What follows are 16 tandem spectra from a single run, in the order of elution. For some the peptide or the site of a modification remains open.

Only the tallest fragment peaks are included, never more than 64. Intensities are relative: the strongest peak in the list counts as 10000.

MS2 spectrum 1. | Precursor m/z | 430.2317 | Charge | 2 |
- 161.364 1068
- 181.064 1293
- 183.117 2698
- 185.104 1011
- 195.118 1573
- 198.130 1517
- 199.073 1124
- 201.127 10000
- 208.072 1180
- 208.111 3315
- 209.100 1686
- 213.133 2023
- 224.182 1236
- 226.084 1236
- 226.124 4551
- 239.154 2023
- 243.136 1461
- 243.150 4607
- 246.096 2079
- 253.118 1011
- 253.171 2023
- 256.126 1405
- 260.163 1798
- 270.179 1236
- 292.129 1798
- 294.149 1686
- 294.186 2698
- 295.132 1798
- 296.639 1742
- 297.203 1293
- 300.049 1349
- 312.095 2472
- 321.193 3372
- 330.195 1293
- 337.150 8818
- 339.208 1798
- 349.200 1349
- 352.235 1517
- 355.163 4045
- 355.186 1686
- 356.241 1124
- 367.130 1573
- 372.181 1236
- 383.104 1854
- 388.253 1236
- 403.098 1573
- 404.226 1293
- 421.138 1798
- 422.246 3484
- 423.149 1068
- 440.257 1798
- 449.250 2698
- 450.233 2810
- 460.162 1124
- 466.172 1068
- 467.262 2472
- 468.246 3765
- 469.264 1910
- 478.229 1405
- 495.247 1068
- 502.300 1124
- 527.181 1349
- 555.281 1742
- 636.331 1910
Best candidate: DLENKIQ
Assignment confidence: fairly confident
Modifications: none
Chemical formula: C36H62N10O14
Bond coverage: 3 of 6
Ion assignments: 201.13 a2, 243.14 y2-NH3, 260.16 y2, 388.25 y3, 502.30 y4

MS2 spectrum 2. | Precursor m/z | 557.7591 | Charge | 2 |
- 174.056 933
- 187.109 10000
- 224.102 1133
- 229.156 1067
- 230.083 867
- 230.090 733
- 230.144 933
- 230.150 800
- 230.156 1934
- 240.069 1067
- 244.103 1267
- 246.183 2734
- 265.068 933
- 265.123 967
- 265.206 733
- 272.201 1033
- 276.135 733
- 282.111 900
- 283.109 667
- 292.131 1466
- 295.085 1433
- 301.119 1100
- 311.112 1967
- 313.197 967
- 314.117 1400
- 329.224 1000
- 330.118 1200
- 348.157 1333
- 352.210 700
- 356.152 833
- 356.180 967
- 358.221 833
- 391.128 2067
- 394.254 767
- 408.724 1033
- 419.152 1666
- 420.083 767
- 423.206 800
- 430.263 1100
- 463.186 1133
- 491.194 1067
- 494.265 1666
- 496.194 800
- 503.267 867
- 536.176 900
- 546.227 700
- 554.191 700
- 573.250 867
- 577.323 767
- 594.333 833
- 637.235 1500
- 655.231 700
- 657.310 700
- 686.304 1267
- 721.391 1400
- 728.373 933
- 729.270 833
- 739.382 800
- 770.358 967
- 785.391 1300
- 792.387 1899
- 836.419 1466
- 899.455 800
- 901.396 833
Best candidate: DVDGAYM(ox)TKV
Assignment confidence: fairly confident
Modifications: oxidation on M7
Chemical formula: C47H75N11O18S
Bond coverage: 4 of 9
Ion assignments: 187.11 a2, 229.16 y2-NH3, 246.18 y2, 292.13 int. GAY, 329.22 y3-H2O, 430.26 y4-CH4SO, 494.27 y4, 721.39 y7-CH4SO, 728.37 y6, 785.39 y7, 836.42 y8-CH4SO

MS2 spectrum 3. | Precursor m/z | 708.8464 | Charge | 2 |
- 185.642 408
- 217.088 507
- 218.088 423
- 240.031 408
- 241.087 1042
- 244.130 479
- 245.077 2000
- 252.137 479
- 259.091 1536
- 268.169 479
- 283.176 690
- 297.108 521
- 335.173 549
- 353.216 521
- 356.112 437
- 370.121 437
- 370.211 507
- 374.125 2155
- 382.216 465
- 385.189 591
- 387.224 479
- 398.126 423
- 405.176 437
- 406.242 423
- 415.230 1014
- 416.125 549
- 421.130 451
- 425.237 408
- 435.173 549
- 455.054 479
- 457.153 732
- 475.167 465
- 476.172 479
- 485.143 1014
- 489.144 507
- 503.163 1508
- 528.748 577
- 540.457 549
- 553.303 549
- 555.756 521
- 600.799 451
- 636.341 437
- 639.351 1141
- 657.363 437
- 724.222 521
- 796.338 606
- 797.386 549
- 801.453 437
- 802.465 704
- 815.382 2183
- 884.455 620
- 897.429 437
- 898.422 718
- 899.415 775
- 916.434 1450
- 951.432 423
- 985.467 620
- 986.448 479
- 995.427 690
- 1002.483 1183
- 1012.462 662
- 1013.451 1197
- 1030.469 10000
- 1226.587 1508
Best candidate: DMIQSQGGVPQSLG
Assignment confidence: tentative
Ion assignments: 639.35 y7-H2O, 657.36 y7, 898.42 b9-H2O, 916.43 b9

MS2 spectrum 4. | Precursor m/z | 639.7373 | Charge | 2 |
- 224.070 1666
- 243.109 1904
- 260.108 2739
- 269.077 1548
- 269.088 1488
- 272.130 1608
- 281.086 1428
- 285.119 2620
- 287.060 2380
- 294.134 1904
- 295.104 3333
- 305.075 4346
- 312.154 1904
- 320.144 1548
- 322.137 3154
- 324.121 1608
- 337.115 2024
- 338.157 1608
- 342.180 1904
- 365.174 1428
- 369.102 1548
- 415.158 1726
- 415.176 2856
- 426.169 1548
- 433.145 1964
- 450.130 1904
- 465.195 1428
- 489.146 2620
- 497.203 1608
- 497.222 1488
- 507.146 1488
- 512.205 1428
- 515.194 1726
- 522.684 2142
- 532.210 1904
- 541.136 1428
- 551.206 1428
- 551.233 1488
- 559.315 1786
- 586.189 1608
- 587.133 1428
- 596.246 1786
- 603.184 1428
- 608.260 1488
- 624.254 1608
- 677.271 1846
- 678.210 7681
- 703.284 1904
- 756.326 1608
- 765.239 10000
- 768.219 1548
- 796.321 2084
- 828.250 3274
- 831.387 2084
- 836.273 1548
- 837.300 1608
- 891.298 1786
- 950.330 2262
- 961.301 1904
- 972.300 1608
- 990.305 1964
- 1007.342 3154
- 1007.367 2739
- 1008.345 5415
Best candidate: DGVGNSSGNWHC[+45.9877]
Assignment confidence: fairly confident
Ion assignments: 305.08 y2, 426.17 b5-NH3, 512.21 b6-H2O, 836.27 y7, 950.33 y8, 990.31 y9-NH3, 1007.34 y9

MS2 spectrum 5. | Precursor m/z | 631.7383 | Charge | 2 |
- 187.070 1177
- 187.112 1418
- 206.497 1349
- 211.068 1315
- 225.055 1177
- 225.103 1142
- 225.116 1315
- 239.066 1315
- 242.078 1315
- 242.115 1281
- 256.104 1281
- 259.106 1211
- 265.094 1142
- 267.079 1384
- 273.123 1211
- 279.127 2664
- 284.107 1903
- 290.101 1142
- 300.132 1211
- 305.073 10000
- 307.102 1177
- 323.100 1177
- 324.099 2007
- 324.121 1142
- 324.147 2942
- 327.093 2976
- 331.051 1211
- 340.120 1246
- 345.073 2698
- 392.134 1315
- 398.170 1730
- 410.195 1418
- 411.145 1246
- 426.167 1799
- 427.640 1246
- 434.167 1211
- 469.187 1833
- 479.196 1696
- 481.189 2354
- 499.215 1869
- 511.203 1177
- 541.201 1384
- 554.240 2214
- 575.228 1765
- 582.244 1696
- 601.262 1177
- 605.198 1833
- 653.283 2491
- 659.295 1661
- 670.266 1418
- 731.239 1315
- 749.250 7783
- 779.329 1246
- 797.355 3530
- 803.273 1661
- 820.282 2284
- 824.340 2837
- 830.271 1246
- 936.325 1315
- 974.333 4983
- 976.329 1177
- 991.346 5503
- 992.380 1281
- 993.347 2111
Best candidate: DGVGNASGNWHC[+45.9877]
Assignment confidence: fairly confident
Ion assignments: 259.11 int. SGN, 305.07 y2, 426.17 b5-NH3, 601.26 b7, 605.20 y4, 731.24 y6-H2O, 749.25 y6, 803.27 y7-NH3, 820.28 y7, 974.33 y9-NH3, 991.35 y9

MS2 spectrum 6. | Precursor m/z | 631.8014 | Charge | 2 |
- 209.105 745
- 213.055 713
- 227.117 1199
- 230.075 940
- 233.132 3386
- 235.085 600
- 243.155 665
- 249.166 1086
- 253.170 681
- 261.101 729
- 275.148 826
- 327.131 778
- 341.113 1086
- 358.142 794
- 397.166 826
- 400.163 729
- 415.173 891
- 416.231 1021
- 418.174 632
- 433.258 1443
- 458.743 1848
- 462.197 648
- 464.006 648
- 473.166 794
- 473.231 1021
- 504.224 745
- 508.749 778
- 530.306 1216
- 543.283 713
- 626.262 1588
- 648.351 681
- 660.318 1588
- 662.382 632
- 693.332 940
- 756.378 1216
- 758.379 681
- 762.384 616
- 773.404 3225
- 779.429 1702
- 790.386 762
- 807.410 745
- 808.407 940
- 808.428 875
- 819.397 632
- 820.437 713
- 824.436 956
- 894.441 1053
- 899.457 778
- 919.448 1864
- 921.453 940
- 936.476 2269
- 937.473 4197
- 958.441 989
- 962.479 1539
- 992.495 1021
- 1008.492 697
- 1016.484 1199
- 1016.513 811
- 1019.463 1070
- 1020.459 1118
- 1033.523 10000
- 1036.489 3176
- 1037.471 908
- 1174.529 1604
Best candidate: DNPYLRYNHA
Assignment confidence: confident
Modifications: none
Chemical formula: C56H79N17O17
Bond coverage: 6 of 9
Ion assignments: 209.11 y2-H2O, 213.06 b2-NH3, 227.12 y2, 230.08 b2, 327.13 b3, 415.17 int. YNH, 433.26 int. YLR, 473.17 b4-NH3, 504.22 y4, 508.75 y8-NH3^2, 530.31 int. PYLR, 660.32 y5, 756.38 y6-NH3, 773.40 y6, 919.45 y7-NH3, 936.48 y7, 1008.49 a8, 1016.48 y8-NH3, 1019.46 b8-NH3, 1020.46 b8-NH3+i, 1033.52 y8, 1036.49 b8

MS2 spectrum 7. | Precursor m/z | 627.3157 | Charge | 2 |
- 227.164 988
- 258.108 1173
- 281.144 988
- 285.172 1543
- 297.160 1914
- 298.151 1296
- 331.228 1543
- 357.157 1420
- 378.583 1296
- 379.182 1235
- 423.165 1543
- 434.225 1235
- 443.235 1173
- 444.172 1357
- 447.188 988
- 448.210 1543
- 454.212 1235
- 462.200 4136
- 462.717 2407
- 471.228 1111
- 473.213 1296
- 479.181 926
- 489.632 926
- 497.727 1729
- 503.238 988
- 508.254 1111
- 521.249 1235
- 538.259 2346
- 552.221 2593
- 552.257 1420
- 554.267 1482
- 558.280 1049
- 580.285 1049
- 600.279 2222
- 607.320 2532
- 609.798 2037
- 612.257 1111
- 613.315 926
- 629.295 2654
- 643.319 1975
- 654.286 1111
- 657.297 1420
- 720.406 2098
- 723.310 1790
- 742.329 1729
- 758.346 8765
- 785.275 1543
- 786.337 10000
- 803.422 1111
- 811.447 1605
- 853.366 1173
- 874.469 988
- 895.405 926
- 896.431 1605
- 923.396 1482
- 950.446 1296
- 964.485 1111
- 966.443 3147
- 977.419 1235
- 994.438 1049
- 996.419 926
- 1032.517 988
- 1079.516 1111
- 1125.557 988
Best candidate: DAEQRGEHALK
Assignment confidence: fairly confident
Other possibilities: DAEQRGEHAIK (doubtful)
Mass alone cannot separate the I and L versions.
Modifications: none
Chemical formula: C51H84N18O19
Bond coverage: 7 of 10
Ion assignments, assuming the first: 331.23 y3, 444.17 b4, 462.20 b8^2, 471.23 int. EQRG, 497.73 b9^2, 554.27 b10^2, 600.28 b5, 657.30 b6, 758.35 a7, 786.34 b7, 895.41 a8, 923.40 b8, 966.44 a9, 977.42 b9-NH3, 994.44 b9

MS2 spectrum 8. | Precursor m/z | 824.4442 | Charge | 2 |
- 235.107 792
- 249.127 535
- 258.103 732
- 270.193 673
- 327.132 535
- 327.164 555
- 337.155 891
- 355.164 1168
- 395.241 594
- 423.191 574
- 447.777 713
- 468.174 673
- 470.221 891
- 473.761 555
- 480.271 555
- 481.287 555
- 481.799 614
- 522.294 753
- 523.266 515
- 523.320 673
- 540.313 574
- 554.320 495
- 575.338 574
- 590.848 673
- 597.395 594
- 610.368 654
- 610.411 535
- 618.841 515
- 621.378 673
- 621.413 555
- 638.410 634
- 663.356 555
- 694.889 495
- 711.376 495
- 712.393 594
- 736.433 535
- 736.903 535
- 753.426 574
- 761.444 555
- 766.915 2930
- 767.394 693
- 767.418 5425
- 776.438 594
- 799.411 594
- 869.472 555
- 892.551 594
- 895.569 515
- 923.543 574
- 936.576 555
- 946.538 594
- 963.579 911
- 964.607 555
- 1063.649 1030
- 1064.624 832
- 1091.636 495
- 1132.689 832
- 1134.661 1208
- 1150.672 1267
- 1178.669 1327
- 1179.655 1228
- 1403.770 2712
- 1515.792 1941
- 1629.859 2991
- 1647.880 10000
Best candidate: APGKKRPVEQSPQEP
Assignment confidence: fairly confident
Modifications: none
Chemical formula: C71H118N22O23
Bond coverage: 6 of 14
Ion assignments: 355.16 y3-H2O, 470.22 y4, 621.38 b6-NH3, 638.41 b6, 766.92 b14^2, 767.42 b14^2+i, 946.54 b9-NH3, 963.58 b9, 1091.64 b10, 1150.67 a11, 1178.67 b11, 1403.77 b13, 1515.79 b14-NH3, 1647.88 parent

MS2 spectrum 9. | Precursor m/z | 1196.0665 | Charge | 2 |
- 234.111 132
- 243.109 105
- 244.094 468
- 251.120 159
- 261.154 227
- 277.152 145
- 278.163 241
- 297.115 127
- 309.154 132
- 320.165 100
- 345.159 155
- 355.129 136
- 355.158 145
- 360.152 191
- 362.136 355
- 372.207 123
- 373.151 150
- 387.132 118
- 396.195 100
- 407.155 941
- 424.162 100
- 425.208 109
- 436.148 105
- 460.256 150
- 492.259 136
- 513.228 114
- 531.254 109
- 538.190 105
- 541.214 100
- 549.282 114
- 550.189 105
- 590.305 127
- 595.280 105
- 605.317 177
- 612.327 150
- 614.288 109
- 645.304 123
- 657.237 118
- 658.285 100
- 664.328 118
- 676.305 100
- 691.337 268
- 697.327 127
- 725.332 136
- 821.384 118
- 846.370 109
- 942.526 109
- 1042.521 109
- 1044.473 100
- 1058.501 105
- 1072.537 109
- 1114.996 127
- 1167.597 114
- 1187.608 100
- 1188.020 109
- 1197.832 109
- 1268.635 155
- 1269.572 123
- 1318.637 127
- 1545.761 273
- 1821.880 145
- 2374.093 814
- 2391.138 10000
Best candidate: DQYLYYLNRTQNQSGSAQNK
Assignment confidence: fairly confident
Modifications: none
Chemical formula: C102H155N31O36
Bond coverage: 8 of 19
Ion assignments: 244.09 b2, 261.15 y2, 407.16 b3, 460.26 y4, 531.25 y10^2, 691.34 y7, 846.37 b6, 1044.47 y10-NH3, 1318.64 y12, 1545.76 y14, 2391.14 parent

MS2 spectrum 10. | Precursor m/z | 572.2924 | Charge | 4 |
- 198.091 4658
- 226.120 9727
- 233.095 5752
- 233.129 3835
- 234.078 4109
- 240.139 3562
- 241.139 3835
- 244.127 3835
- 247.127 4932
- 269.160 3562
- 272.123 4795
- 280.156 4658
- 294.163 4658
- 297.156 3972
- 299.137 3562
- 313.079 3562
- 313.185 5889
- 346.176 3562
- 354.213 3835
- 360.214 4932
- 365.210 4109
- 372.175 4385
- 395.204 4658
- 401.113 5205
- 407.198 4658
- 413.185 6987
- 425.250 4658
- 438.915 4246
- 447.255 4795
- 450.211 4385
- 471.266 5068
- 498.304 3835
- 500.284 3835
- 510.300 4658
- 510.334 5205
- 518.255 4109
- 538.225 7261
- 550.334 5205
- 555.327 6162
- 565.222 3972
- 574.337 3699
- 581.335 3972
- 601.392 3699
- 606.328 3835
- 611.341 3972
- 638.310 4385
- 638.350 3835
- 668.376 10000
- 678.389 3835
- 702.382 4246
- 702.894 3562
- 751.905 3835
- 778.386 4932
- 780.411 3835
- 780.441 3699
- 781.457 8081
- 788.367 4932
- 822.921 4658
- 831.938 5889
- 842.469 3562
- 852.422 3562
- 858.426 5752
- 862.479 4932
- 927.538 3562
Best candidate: DKKGPAAIQKNYSPYYNTID
Assignment confidence: fairly confident
Modifications: none
Chemical formula: C103H156N26O33
Bond coverage: 5 of 19
Ion assignments: 226.12 b2-H2O, 244.13 b2, 247.13 y2, 354.21 b3-H2O, 438.92 b12^3, 510.30 b10-H2O^2, 668.38 b7, 781.46 b8, 822.92 b15-NH3^2

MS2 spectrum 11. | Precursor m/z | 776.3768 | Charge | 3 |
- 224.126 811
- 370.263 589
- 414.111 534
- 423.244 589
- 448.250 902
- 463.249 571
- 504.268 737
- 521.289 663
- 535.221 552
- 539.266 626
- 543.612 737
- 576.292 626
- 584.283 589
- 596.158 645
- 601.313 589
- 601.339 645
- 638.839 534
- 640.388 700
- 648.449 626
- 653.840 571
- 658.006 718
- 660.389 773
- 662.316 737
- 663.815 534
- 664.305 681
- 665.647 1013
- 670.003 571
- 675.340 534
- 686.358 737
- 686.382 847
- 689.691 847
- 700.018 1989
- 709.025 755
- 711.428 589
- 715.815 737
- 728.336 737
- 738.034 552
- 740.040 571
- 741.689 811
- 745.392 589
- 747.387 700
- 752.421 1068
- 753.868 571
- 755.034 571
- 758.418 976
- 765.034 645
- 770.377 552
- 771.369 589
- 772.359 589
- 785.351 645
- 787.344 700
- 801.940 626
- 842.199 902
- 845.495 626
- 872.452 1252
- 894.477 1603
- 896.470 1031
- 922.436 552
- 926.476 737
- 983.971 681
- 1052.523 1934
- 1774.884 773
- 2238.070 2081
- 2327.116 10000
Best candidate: DDFRIKFEM(ox)EQNLRQGVDA
Assignment confidence: fairly confident
Modifications: oxidation on M9
Chemical formula: C99H155N29O34S
Bond coverage: 6 of 18
Ion assignments: 664.31 b10^2, 728.34 b11^2, 738.03 y18^3, 758.42 y7, 770.38 parent-H2O^3, 785.35 b12^2, 872.45 y8, 983.97 b15^2, 1774.88 b14-CH4SO, 2238.07 b18, 2327.12 parent

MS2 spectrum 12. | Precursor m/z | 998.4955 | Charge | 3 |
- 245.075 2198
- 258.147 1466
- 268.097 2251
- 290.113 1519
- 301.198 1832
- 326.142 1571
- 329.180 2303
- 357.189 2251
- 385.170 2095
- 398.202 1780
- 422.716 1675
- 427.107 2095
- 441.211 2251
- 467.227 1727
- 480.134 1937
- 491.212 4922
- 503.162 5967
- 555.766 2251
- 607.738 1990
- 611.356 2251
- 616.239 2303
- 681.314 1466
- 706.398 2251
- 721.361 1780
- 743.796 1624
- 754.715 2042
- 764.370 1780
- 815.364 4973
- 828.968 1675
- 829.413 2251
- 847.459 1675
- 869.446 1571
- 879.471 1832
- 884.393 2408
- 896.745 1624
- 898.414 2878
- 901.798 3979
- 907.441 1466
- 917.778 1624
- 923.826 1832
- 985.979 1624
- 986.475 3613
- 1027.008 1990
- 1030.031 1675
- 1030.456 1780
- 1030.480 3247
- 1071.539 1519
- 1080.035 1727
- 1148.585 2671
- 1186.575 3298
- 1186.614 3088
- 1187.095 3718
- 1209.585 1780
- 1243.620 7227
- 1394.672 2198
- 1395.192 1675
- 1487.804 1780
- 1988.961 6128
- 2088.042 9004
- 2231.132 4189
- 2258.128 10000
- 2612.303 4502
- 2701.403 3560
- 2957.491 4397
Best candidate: DEEEIKATNPVATERFGTVAVNLQSSST
Assignment confidence: fairly confident
Modifications: none
Chemical formula: C126H205N35O49
Bond coverage: 11 of 27
Ion assignments: 245.08 b2, 258.15 int. GTV, 329.18 int. LQS, 491.21 y5-H2O, 503.16 b4, 616.24 b5, 764.37 b14^2, 815.36 b7, 898.41 b8-H2O, 907.44 b16-NH3^2, 985.98 b18-H2O^2, 986.48 b18-NH3^2, 1030.48 b9, 1071.54 b20-NH3^2, 1080.04 b20^2, 1186.58 b22^2, 1209.59 b11-NH3, 1988.96 b18, 2088.04 b19, 2258.13 b21

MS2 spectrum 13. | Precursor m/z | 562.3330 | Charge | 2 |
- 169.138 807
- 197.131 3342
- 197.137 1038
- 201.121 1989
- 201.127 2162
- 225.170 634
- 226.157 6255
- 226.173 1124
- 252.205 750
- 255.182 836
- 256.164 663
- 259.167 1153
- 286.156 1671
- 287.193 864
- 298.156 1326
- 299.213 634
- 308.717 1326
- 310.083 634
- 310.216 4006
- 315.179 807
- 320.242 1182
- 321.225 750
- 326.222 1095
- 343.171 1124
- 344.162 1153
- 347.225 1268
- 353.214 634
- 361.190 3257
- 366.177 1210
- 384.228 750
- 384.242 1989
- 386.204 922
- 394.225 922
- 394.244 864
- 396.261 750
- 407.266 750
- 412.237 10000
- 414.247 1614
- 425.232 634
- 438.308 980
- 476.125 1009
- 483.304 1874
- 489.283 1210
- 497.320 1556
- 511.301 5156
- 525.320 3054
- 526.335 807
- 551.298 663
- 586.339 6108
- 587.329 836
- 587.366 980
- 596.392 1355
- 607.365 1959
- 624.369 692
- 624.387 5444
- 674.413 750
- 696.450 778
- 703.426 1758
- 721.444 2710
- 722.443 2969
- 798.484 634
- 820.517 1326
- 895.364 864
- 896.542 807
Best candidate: DIPVLPKWVG
Assignment confidence: fairly confident
Modifications: none
Chemical formula: C55H86N12O13
Bond coverage: 5 of 9
Ion assignments: 201.12 a2, 361.19 y3, 425.23 b4, 489.28 y4, 586.34 y5, 798.48 y7

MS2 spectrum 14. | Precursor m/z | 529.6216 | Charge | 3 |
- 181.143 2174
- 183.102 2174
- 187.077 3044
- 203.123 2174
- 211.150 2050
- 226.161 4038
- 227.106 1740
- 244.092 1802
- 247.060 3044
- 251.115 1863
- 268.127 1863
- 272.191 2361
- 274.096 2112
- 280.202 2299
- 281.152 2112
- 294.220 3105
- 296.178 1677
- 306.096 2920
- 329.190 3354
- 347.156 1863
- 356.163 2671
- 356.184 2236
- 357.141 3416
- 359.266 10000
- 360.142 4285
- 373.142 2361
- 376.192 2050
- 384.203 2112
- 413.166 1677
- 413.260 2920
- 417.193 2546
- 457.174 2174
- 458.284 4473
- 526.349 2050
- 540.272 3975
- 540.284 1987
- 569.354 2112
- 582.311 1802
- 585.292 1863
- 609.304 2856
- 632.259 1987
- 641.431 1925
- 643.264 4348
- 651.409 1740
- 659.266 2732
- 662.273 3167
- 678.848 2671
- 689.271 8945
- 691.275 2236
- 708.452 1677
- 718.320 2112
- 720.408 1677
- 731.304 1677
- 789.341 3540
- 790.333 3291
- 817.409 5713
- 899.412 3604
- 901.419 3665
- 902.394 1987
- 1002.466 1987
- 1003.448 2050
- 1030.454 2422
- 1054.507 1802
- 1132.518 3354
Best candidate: no confident match

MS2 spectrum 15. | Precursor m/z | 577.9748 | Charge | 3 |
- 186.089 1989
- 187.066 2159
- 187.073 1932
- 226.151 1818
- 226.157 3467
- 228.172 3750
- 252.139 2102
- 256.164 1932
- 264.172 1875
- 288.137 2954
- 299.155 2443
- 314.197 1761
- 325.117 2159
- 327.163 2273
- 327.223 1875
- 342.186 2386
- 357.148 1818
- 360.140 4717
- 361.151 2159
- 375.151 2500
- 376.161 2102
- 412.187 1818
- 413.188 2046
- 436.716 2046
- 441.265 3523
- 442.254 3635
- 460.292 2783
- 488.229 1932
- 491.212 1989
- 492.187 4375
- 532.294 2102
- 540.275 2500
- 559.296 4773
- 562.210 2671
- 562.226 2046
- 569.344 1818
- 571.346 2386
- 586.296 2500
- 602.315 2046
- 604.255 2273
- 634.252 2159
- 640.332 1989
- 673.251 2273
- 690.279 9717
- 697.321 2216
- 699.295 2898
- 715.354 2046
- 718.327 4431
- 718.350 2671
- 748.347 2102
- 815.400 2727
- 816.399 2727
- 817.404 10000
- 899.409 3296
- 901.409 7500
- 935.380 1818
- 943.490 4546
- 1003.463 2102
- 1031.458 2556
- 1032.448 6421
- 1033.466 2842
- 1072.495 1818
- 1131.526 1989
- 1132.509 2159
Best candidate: no reliable match

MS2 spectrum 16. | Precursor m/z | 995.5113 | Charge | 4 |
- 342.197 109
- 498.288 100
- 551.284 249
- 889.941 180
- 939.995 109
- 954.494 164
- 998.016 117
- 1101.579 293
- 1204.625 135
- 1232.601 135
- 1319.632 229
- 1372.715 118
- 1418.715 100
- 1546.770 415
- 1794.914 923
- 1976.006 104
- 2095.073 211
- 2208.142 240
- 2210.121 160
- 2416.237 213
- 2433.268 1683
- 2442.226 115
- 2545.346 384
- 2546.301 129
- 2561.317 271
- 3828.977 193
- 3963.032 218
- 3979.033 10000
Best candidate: DLLFSRGSPAGMSVQPKNWLPGPC[+45.9877]YRQQRVSKTKT
Assignment confidence: fairly confident
Ion assignments: 342.20 b3, 551.28 b11^2, 954.49 y16^2, 1101.58 b11, 1232.60 b12, 1319.63 b13, 1418.72 b14, 1546.77 b15, 1794.91 y15, 2208.14 y18, 2416.24 y20-NH3, 2433.27 y20, 2561.32 y21, 3979.03 parent

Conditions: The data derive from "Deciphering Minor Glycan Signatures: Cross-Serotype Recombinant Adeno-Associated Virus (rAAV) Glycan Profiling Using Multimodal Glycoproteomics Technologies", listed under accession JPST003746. Conditions of this sample: organism: adeno-associated virus (recombinant vector); material: purified recombinant AAV vector preparation. Digestion: Asp-N. Instrument: timsTOF fleX MALDI-2.